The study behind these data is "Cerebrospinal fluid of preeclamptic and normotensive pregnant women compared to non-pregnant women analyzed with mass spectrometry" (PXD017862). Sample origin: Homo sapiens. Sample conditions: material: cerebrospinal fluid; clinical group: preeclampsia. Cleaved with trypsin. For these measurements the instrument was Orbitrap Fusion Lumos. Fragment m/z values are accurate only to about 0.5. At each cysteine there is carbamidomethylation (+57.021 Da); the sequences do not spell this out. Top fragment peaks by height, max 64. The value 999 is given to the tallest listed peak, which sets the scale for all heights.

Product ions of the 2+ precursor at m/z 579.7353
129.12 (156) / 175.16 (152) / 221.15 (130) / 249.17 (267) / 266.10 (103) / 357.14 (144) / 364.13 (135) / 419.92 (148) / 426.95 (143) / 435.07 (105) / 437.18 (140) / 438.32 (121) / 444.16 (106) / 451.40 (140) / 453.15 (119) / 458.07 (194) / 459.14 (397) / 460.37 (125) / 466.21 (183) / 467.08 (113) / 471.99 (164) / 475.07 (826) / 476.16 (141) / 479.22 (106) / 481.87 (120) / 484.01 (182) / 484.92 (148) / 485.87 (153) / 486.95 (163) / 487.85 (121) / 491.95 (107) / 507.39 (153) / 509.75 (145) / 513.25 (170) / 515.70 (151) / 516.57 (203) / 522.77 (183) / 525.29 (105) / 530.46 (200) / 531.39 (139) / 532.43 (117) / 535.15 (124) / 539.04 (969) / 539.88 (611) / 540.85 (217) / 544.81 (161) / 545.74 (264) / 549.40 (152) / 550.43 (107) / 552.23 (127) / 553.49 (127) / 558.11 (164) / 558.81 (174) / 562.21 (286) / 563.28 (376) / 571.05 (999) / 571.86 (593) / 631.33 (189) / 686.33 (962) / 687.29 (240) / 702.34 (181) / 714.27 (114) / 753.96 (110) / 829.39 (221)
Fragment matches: 175.16 (y1) | 249.17 (b2-NH3) | 266.10 (b2) | 364.13 (b3-NH3) | 437.18 (y3) | 571.05 (p-H2O 2+) | 631.33 (y5)
Peptide candidates:
1) QHDM[Oxidation]GHMMR (confidence 0.80)
2) QHDMGHM[Oxidation]MR (confidence 0.10)
3) QHDMGHMM[Oxidation]R (confidence 0.05)
The site of the modification is ambiguous.
From protein: Fibronectin (FN1, P02751)
Residues: 487-495
Organism: Homo sapiens
Observed mass: 1157.456 Da